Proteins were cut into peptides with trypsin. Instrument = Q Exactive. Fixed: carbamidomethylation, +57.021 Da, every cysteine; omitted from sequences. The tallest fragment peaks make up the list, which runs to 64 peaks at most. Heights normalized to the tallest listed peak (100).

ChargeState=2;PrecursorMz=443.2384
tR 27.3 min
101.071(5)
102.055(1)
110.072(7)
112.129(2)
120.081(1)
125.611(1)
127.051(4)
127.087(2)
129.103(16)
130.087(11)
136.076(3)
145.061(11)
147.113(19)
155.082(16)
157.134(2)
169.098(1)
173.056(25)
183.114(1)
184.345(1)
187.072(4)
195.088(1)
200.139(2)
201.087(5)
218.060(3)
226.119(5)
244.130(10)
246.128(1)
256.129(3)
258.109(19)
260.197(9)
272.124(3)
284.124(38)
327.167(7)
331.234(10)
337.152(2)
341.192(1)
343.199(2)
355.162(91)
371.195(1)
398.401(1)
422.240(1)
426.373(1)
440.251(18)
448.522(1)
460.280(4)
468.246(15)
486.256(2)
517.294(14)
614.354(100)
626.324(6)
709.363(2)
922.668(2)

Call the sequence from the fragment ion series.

The precursor's neutral mass is 884.462 Da, given m/z 443.2384 and charge 2+.

For the y series, read from the C-terminus and start from water plus a proton (19.018):
y1 147.113: +128.095 = K
y2 260.197: +113.084 = L/I
y3 331.234: +71.037 = A
y4 460.280: +129.046 = E
y5 517.294: +57.014 = G
y6 614.354: +97.060 = P
Gap between the last y ion and the whole peptide (MH+): 271.12 = a gap consistent with D + R

From the N-terminus, the b series, with one proton (1.007) as its origin:
b2 173.056: +172.049 = a gap consistent with D + G
b3 272.124: +99.068 = V

That gives <gap 172.049>VPGEALK; these steps do not settle the rest. Mass does not tell L from I, so L stands for either.

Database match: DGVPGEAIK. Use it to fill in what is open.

172.049 Da is DG, whose residues add up to 172.048.
The peptide's calculated mass is 884.460 Da.

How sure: 0.99
Fragment ions:
- imm. E, 102.06
- internal PG-CO, 127.09
- y1-H2O, 129.10
- y1-NH3, 130.09
- a2, 145.06
- y1, 147.11
- internal PG, 155.08
- b2, 173.06
- internal GE, 187.07
- internal EA, 201.09
- a3, 244.13
- internal GEA, 258.11
- y2, 260.20
- b3, 272.12
- internal PGE, 284.12
- y3, 331.23
- internal PGEA, 355.16
- internal GEAI, 371.20
- y4, 460.28
- internal PGEAI, 468.25
- y5, 517.29
- y6, 614.35